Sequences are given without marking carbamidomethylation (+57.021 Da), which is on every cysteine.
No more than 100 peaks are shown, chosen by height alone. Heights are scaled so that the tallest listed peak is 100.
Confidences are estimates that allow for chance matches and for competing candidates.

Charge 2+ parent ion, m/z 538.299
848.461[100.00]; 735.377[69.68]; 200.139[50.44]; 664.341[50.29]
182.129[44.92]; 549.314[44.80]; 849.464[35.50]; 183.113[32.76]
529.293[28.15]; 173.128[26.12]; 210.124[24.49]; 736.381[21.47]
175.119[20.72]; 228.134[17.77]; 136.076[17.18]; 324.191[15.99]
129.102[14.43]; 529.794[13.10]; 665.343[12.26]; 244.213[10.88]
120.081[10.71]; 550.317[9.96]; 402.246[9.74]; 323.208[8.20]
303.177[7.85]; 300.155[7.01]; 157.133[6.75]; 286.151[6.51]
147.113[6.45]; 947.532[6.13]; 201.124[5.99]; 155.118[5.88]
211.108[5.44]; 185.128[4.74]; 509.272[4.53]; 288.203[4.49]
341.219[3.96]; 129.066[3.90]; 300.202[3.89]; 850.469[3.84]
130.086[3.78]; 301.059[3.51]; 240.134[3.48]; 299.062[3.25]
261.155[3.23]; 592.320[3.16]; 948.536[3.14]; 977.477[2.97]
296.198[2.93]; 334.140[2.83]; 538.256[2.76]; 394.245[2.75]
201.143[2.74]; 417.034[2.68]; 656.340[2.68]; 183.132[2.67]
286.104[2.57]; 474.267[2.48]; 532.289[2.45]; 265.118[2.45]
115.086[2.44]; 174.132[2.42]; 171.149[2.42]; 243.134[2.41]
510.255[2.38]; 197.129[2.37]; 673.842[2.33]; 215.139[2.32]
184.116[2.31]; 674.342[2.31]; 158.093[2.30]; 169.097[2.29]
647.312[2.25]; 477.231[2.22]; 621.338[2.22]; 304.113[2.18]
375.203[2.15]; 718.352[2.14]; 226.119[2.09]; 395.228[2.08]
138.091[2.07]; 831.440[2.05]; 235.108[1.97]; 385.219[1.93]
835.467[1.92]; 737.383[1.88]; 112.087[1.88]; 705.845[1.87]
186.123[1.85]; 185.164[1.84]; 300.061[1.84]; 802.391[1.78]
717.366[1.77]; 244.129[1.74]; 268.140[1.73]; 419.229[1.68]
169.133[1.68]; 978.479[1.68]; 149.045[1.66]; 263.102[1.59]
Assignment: QVLADFVQR (confidence 99%)
Chemical formula: C48H78N14O14 | Backbone bonds with an ion: 8 of 8 | Protein match: Proteasome subunit beta (EHI_078710, C4M4F3) | Location: 54-62 | Neutral mass: 1074.583 Da
Peak identities:
imm(R-NH3): 112.09
imm(F): 120.08
int LA-CO: 157.13
y1-NH3: 158.09
y1: 175.12
int LA: 185.13
a2: 200.14
a2 isotope: 201.14
b2-H2O: 210.12
b2-NH3: 211.11
b2: 228.13
int DF-CO: 235.11
int DF: 263.10
y2-NH3: 286.15
int LAD: 300.16
y2: 303.18
b3-H2O: 323.21
b3-NH3: 324.19
int ADF: 334.14
b3: 341.22
int FVQ: 375.20
y3-NH3: 385.22
b4-H2O: 394.25
b4-NH3: 395.23
y3: 402.25
y8 2+: 474.27
b5-H2O: 509.27
b5-NH3: 510.26
precursor-H2O 2+: 529.29
precursor-H2O 2+ isotope: 529.79
y4-NH3: 532.29
y4: 549.31
y4 isotope: 550.32
y5-NH3: 647.31
b6-H2O: 656.34
y5: 664.34
y5 isotope: 665.34
y6-H2O: 717.37
y6-NH3: 718.35
y6: 735.38
y6 isotope: 736.38
y6 2nd isotope: 737.38
y7-NH3: 831.44
y7: 848.46
y7 isotope: 849.46
y7 2nd isotope: 850.47
y8: 947.53
y8 isotope: 948.54

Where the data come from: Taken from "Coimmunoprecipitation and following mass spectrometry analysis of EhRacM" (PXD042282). Organism of origin: Entamoeba histolytica HM-1:IMSS. Conditions of this sample: strain: HM-1:IMSS; material: trophozoites; genotype: empty vector (pEhEx-HA mock); treatment: DSP crosslinking; medium: BIS medium; extract: anti-HA co-immunoprecipitation eluate. Digestion protease: trypsin. Measured on Orbitrap Fusion Lumos.